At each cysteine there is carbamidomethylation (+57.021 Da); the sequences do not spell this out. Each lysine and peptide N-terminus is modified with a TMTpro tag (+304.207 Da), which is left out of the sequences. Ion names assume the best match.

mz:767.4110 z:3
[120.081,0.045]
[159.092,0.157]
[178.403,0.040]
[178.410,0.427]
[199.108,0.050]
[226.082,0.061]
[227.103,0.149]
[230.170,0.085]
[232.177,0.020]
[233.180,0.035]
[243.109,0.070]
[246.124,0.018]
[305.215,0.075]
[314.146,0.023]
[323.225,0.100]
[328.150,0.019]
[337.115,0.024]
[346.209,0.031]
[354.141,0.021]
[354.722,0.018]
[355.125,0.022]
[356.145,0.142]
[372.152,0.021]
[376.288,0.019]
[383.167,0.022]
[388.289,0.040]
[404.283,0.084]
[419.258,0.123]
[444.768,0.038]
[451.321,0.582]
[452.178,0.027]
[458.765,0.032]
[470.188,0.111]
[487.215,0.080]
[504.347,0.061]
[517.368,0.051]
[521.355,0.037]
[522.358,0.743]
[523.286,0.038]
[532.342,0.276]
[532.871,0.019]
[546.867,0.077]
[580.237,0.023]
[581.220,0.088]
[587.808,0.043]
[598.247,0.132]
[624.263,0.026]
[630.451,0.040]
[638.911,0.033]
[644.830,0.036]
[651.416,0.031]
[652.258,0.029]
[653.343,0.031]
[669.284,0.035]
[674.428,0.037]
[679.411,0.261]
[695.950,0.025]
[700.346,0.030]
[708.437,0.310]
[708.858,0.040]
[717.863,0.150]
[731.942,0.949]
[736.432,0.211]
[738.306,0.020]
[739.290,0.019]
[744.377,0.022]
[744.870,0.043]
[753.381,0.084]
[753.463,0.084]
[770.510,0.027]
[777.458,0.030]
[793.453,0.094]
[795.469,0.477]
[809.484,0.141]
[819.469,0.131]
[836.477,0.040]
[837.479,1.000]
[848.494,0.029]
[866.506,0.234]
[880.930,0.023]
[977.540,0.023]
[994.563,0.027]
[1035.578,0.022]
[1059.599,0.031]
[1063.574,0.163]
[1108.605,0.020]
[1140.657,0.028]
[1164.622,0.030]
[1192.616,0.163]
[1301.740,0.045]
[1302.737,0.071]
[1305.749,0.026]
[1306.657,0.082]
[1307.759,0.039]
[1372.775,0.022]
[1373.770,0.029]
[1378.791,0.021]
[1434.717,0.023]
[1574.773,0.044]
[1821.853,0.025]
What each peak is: {"y1 +K": 451.321, "y2 +A": 522.358, "y3 +W": 708.437, "y3^2": 354.722, "y4 +S": 795.469, "y5 +A": 866.506, "y6 +Q": 994.563, "y7 +N": 1108.605, "b1 +N": 419.258, "b2 +I": 532.342, "b3 +F": 679.411, "b4 +G": 736.432, "b5 +T": 837.479, "b7 +PE": 1063.574, "b8 +E": 1192.616, "b9 +N": 1306.657, "b10 +Q": 1434.717, "y3-17^2": 346.209, "y4-18": 777.458, "y5-18": 848.494, "y6-17": 977.540, "b5-18": 819.469, "b12-18": 1574.773, "a2": 504.347, "a3": 651.416, "a5": 809.484, "a7": 1035.578, "a8": 1164.622, "TP internal": 199.108, "PE internal": 227.103, "NQ internal": 243.109, "NQA internal": 314.146, "TPE internal": 328.150, "ENQ-18 internal": 354.141, "PEE internal": 356.145, "ENQ internal": 372.152, "PEEN internal": 470.188, "PEENQ internal": 598.247, "PEENQA internal": 669.284, "Imm-F": 120.081, "Imm-W": 159.092, "tag ion": 305.215}
Candidate: NIFGTPEENQASWAK
Confidence: confident
Modifications: only the fixed ones; Elemental formula: C91[13C]14H160N22[15N]4O31; Share of listed intensity explained: 63%; Cleavages seen: 13 of 14; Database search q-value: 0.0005; Protein match: Jupiter microtubule associated homolog 1 (JPT1, Q9UK76); Residues: 50-64; Organism: Homo sapiens; Termini: one end was not made by the enzyme

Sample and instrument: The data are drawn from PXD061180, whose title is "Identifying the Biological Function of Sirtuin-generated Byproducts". Species: Homo sapiens. Conditions of this sample: strain: HCT116; material: cell lysate; extract: soluble fraction after 48-58 °C heat gradient; multiplexed treatments: water control, O-acetyl-ADP-ribose, ADP-ribose, nicotinamide, NAD, AMP (1 mM each). The digesting enzyme was trypsin. Acquired on Orbitrap Fusion Lumos with HCD.